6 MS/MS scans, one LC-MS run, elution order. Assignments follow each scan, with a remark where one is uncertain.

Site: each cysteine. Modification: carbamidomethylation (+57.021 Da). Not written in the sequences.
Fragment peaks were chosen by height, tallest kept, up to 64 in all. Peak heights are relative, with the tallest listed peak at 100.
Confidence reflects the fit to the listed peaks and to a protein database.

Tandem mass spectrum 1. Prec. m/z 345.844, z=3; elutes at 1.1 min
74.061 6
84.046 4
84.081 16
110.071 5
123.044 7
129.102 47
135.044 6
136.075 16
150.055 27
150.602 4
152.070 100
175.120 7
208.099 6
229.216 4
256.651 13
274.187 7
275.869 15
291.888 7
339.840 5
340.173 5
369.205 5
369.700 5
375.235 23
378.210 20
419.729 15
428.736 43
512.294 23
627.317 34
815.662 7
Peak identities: none made
Best hit: no confident match
Precursor neutral mass: 1034.510 Da

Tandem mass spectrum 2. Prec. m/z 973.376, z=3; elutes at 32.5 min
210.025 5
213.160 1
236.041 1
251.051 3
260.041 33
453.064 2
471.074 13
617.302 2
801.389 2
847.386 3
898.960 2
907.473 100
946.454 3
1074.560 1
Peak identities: none made
Best hit: unknown
Precursor neutral mass: 2917.106 Da

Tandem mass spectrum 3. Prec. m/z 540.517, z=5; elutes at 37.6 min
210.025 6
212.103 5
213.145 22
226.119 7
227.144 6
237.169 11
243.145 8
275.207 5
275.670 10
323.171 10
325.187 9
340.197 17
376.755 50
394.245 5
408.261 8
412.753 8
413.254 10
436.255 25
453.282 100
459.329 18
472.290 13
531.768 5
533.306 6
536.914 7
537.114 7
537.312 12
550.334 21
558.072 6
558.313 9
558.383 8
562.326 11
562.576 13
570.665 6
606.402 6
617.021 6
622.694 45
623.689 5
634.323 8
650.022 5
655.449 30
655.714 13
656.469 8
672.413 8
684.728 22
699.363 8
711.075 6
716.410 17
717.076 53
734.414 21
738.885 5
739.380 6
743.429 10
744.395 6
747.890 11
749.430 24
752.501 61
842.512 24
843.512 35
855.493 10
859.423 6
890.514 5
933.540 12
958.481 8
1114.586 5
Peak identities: none made
Best hit: unassigned
Precursor neutral mass: 2697.549 Da

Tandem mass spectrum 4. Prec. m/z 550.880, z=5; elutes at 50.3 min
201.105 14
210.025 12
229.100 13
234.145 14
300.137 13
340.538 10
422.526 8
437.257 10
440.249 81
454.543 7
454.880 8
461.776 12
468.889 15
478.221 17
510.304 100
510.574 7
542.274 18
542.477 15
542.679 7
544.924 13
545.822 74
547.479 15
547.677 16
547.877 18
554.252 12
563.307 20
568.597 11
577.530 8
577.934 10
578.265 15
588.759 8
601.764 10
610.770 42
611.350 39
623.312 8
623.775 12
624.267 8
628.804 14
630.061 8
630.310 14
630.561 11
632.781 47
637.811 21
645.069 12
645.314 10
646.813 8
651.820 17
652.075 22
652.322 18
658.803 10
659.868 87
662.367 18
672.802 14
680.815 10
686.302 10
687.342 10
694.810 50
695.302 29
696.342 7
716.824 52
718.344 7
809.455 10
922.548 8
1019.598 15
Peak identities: none made
Best hit: unassigned
Precursor neutral mass: 2749.364 Da

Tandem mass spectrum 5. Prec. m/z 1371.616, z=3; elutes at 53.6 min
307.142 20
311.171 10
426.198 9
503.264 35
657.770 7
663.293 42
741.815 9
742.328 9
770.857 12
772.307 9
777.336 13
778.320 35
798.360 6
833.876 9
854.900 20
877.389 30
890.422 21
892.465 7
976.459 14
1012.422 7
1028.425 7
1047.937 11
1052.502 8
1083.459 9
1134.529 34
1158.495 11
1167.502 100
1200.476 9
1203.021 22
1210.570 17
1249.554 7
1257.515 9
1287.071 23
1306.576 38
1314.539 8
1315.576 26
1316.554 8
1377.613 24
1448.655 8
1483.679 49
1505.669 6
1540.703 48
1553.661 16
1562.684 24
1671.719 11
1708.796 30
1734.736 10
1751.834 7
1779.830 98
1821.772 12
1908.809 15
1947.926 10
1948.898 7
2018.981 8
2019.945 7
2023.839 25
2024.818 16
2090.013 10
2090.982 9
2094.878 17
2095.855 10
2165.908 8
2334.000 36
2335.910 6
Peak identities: none made
Best hit: unassigned
Precursor neutral mass: 4111.826 Da

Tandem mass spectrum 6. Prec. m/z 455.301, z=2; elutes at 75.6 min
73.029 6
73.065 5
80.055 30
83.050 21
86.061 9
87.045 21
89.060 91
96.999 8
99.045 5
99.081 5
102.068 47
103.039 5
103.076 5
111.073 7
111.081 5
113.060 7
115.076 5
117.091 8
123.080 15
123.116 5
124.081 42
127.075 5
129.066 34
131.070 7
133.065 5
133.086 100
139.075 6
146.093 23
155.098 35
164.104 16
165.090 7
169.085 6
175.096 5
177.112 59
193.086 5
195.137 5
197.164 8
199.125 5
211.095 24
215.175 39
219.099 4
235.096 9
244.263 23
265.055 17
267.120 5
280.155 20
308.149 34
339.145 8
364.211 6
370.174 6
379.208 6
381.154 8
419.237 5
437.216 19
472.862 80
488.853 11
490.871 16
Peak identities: none made
Best hit: not identified
Precursor neutral mass: 908.587 Da

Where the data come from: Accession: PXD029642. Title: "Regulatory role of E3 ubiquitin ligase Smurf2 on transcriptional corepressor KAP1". Organism: Homo sapiens. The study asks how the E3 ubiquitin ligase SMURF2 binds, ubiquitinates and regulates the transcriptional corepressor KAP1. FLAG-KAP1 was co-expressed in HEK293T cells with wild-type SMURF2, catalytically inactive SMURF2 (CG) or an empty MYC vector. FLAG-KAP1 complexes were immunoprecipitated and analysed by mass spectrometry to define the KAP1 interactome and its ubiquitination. Conditions of this sample: strain: HEK293T; material: cells; genotype: FLAG-KAP1 overexpression. The proteins underwent trypsin digestion. Instrument: Q Exactive; fragmentation: HCD.